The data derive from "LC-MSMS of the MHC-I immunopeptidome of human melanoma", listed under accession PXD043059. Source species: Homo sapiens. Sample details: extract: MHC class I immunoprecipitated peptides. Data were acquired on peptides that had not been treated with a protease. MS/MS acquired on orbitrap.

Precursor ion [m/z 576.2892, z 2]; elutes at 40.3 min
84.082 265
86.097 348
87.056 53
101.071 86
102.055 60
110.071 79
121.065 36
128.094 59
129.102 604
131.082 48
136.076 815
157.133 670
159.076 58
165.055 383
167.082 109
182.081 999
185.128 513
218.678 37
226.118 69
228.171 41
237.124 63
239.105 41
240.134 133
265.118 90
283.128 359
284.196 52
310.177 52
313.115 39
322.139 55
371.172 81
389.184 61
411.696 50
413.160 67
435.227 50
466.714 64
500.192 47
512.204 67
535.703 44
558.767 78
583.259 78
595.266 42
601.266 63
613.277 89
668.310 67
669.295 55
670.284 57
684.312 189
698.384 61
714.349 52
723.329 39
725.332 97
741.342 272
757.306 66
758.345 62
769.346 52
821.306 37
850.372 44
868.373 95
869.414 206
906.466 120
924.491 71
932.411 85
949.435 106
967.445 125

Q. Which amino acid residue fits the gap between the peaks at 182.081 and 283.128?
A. The two peaks differ by 101.047; this matches threonine (T), residue mass 101.048.

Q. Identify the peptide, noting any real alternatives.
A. ALVKDNGNGTY
Match confidence: firm

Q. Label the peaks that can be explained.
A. y1 (182.081), Imm-Y (136.076), a2 (157.133), b2 (185.128), y2 (283.128), Imm-L/I (86.097), Imm-K-NH3 (84.082), y9 (967.445), y9-H2O (949.435), y8 (868.373), y2-H2O (265.118), b7 (698.384), internal GT (159.076), y3-H2O (322.139), Imm-N (87.056), b3 (284.196), b9(2+) (435.227), internal GT-CO (131.082), y8-H2O (850.372), internal VK (228.171)

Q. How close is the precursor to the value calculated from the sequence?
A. The calculated value is m/z 576.2882, and the resulting error is +1.7 ppm.

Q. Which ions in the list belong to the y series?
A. y1, y2, y8 and y9.